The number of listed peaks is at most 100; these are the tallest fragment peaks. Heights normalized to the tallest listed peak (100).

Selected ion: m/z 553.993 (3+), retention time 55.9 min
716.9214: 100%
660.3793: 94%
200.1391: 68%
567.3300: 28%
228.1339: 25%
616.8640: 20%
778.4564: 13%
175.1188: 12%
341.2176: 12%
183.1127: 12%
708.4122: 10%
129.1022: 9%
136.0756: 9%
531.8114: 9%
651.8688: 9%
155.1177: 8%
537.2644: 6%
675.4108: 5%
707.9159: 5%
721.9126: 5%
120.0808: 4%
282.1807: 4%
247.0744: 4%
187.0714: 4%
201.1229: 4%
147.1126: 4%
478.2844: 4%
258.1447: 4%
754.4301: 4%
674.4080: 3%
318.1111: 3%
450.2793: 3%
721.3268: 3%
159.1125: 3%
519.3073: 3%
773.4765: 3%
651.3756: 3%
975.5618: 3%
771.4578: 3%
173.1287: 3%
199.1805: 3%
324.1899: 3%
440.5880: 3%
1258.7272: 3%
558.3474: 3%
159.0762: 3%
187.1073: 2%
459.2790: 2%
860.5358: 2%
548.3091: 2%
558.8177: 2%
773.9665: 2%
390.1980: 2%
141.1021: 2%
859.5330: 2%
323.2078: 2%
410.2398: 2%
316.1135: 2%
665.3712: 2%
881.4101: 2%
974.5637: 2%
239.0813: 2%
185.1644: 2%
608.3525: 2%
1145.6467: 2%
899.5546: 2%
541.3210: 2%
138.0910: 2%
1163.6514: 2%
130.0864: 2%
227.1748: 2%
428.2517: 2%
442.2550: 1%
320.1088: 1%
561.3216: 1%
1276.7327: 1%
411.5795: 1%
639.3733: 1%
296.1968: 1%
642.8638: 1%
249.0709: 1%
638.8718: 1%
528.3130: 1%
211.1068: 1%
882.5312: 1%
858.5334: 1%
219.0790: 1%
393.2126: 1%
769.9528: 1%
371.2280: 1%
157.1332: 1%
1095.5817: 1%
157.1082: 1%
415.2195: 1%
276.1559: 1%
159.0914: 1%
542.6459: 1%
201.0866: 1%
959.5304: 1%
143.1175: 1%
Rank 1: NLLSVAYKNVVGARR
Estimated confidence: 99%
Modified residues: none; Molecular formula: C73H126N24O20; Intensity explained: 76%; Cleavages seen: 10 of 14; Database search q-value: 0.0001; Measured neutral mass: 1658.957 Da
Peak identities:
mz,ion
136.0756,Y immonium
157.1082,y1-H2O
159.1125,int(SV-CO)
173.1287,int(LS-CO)
175.1188,y1
183.1127,int(LS-H2O)
187.1073,int(SV)
199.1805,int(LL-CO)
200.1391,a2
201.1229,int(LS)
211.1068,b2-NH3
227.1748,int(LL)
228.1339,b2
258.1447,int(SVA)
323.2078,b3-H2O
324.1899,b3-NH3
341.2176,b3
371.2280,int(LSVA)
410.2398,b4-H2O
428.2517,b4
440.5880,y12^3
442.2550,y4-NH3
450.2793,y8^2
459.2790,y4
478.2844,y13^3
531.8114,y9^2
541.3210,y5-NH3
558.3474,y5
558.8177,y10-NH3^2
567.3300,y10^2
608.3525,y11-NH3^2
616.8640,y11^2
651.3756,y12-H2O^2
651.8688,y12-NH3^2
660.3793,y12^2
707.9159,y13-H2O^2
708.4122,y13-NH3^2
716.9214,y13^2
754.4301,y7-NH3
771.4578,y7
882.5312,y8-NH3
899.5546,y8

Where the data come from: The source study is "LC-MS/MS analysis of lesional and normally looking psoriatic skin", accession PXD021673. Species sampled: Homo sapiens. Conditions of this sample: material: healthy skin; clinical group: healthy volunteer. Enzyme: trypsin. Acquired on Q Exactive with HCD.